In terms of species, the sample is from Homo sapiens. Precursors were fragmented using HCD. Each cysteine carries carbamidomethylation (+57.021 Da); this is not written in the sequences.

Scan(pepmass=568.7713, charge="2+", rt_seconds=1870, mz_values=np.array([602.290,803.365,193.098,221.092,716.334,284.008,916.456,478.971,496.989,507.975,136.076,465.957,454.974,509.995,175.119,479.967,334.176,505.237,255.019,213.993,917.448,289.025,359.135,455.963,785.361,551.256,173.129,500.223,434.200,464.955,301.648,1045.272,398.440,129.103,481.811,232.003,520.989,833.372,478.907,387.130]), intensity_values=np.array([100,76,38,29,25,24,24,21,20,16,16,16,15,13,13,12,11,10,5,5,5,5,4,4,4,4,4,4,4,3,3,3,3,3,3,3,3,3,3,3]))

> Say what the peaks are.
175.119 (y1) | 434.200 (y4) | 505.237 (y5) | 602.290 (y6) | 301.648 (y6++) | 716.334 (y7) | 803.365 (y8) | 916.456 (y9) | 221.092 (b2) | 334.176 (b3) | 785.361 (y8-H2O) | 193.098 (a2) | 136.076 (imm Y)

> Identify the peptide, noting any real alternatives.
GYLSNPASGDR
Certainty: high
Other possibilities: none close

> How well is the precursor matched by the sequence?
The calculated m/z is 568.7702, so the error is +2.0 ppm.